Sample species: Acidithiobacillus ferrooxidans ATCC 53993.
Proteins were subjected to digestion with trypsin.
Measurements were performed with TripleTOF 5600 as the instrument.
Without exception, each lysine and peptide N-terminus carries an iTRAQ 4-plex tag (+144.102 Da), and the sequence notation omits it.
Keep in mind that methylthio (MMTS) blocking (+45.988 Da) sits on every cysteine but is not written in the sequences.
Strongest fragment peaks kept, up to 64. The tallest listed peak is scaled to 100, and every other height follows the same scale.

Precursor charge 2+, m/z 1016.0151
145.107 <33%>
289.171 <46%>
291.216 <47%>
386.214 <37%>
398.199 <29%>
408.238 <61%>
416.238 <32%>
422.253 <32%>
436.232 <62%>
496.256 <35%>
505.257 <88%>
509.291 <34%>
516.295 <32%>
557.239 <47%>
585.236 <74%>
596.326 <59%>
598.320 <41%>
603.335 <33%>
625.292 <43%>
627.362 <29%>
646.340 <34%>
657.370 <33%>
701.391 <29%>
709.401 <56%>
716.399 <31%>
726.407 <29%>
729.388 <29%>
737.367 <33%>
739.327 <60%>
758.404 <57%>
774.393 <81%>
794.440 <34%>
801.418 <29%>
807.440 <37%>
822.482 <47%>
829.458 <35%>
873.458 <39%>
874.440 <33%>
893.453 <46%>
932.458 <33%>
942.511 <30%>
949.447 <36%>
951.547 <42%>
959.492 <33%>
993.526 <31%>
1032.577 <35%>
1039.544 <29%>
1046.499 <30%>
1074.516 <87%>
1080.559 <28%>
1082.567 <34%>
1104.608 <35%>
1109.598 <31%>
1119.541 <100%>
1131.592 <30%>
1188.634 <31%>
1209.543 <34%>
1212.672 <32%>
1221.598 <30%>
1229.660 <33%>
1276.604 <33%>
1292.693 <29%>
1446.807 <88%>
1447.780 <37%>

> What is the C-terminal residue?
Lysine, written K.

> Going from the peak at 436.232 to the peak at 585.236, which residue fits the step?
Gap: 149.004 | Match: cysteine (C) with methylthio (MMTS) blocking | Residue mass: 148.997

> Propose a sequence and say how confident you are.
GSFCPGPLMELISSMK (confidence 0.99)

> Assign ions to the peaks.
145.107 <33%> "n/a"
289.171 <46%> "n/a"
291.216 <47%> "y_1"
386.214 <37%> "n/a"
398.199 <29%> "n/a"
408.238 <61%> "a_3"
416.238 <32%> "n/a"
422.253 <32%> "y_2"
436.232 <62%> "b_3"
496.256 <35%> "n/a"
505.257 <88%> "n/a"
509.291 <34%> "y_3"
516.295 <32%> "n/a"
557.239 <47%> "a_4"
585.236 <74%> "b_4"
596.326 <59%> "y_4"
598.320 <41%> "y_9(2+)"
603.335 <33%> "n/a"
625.292 <43%> "n/a"
627.362 <29%> "n/a"
646.340 <34%> "n/a"
657.370 <33%> "n/a"
701.391 <29%> "n/a"
709.401 <56%> "y_5"
716.399 <31%> "n/a"
726.407 <29%> "n/a"
729.388 <29%> "n/a"
737.367 <33%> "n/a"
739.327 <60%> "n/a"
758.404 <57%> "n/a"
774.393 <81%> "n/a"
794.440 <34%> "n/a"
801.418 <29%> "n/a"
807.440 <37%> "n/a"
822.482 <47%> "y_6"
829.458 <35%> "n/a"
873.458 <39%> "n/a"
874.440 <33%> "n/a"
893.453 <46%> "n/a"
932.458 <33%> "n/a"
942.511 <30%> "n/a"
949.447 <36%> "b_8"
951.547 <42%> "y_7"
959.492 <33%> "n/a"
993.526 <31%> "n/a"
1032.577 <35%> "n/a"
1039.544 <29%> "n/a"
1046.499 <30%> "n/a"
1074.516 <87%> "n/a"
1080.559 <28%> "n/a"
1082.567 <34%> "y_8"
1104.608 <35%> "n/a"
1109.598 <31%> "n/a"
1119.541 <100%> "n/a"
1131.592 <30%> "n/a"
1188.634 <31%> "n/a"
1209.543 <34%> "b_10"
1212.672 <32%> "n/a"
1221.598 <30%> "n/a"
1229.660 <33%> "n/a"
1276.604 <33%> "n/a"
1292.693 <29%> "y_10"
1446.807 <88%> "y_12"
1447.780 <37%> "n/a"